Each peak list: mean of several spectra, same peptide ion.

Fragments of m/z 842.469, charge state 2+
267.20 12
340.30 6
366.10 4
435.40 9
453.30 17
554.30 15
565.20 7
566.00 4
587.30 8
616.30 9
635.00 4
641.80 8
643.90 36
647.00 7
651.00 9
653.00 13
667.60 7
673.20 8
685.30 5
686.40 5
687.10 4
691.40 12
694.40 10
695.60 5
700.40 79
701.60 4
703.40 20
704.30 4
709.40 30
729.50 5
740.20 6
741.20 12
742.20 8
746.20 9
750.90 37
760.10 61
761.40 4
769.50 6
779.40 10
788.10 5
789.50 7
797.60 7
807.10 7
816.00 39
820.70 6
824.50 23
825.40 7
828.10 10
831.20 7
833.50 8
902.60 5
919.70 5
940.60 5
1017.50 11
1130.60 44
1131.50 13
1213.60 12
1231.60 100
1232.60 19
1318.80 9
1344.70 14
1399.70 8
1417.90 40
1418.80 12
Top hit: IIILPGHSADLTSVTF
How sure: 99%
Mods: none | Share of listed intensity explained: 51% | Protein: DNA-directed RNA polymerases I and III subunit RPAC2 (rpc19, Q09177) | Residues: 22-37 | Residues whose order the peaks leave open: P5-H7, S8-A9, T12-S13
Labelled peaks: [(267.20, "y2"), (340.30, "b3"), (366.10, "y3"), (435.40, "b4-H2O"), (453.30, "y4 or b4"), (554.30, "y5"), (616.30, "y12++ or b12++"), (667.60, "y6"), (673.20, "y13++"), (709.40, "b14++"), (729.50, "y14++"), (760.10, "b15++"), (833.50, "parent-H2O++"), (902.60, "b9"), (940.60, "y9"), (1017.50, "b10"), (1130.60, "b11"), (1131.50, "b11 isotope"), (1213.60, "y12-H2O or b12-H2O"), (1231.60, "y12"), (1232.60, "y12 isotope"), (1318.80, "b13"), (1344.70, "y13"), (1399.70, "b14-H2O"), (1417.90, "b14"), (1418.80, "b14 isotope")]

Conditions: Taxon: Schizosaccharomyces pombe. The fragmentation method was CID. Fragment masses are of low resolution, good to about 0.5 m/z.